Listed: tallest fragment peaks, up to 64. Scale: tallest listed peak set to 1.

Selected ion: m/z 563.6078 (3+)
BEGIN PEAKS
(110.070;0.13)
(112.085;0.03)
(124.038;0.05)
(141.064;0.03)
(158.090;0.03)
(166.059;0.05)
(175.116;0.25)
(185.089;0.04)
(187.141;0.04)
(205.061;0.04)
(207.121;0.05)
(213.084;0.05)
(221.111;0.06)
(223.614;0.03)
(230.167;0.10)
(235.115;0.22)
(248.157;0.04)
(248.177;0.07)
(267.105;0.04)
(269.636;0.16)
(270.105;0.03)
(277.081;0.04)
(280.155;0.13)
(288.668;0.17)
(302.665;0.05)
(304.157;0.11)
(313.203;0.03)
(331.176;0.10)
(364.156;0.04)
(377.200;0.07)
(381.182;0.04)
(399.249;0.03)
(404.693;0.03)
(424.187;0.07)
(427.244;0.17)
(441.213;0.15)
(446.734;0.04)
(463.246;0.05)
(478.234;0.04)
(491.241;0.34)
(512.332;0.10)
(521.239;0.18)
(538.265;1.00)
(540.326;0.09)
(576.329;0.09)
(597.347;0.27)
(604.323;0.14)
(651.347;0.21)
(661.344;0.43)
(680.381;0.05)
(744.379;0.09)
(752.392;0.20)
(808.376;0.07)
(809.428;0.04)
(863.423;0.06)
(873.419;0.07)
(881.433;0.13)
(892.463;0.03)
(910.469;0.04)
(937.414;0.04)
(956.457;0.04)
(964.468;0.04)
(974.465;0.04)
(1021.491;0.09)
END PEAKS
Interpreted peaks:
y1 +R	175.116
y2 +E	304.157
y3 +H	441.213
y3++	221.111
y4 +P	538.265
y4++	269.636
y5 +L	651.347
y6 +T	752.392
y7 +E	881.433
b1 +(tmt)-M(ox)	377.200
b2 +N	491.241
b3 +I	604.323
b4 +G	661.344
b5 +M(ox)	808.376
b6 +E	937.414
y1-NH3	158.090
y3-NH3	424.187
y4-NH3	521.239
y7-H2O	863.423
y8-CH4SO	964.468
y9-CH4SO	1021.491
b2-CH4SO	427.244
b3-CH4SO	540.326
b4-CH4SO	597.347
b5-CH4SO	744.379
b6-CH4SO	873.419
b7-CH4SO	974.465
a2	463.246
a3	576.329
internal-GM(ox)	205.061
internal-PH-CO	207.121
internal-PH	235.115
internal-HE	267.105
internal-M(ox)E	277.081
internal-PHE	364.156
Imm-H	110.070
Imm-R-NH3	112.085
intact tag	230.167
Call: (tmt)-M(ox)NIGM(ox)ETLPHER, 99%
Modified residues: a TMT 6/10/11-plex tag on the N-terminus, oxidation on M1 and oxidation on M5
Chemical formula: C67[13C]4H118N19[15N]O23S2
Monoisotopic mass: 1687.8225 Da
Mass error: -12.4 ppm
Share of listed intensity explained: 80%
Neutral mass: 1687.802 Da
Order taken from the database: none

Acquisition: Sample from Mus musculus. Sample conditions: run type: fraction series; material: striatum; mixed conditions: vehicle + L-dopa and sitagliptin + L-dopa; fraction: fraction 01. Enzymatic digestion was performed using trypsin. Fragmentation was carried out by HCD, with Orbitrap Exploris 240 as the instrument.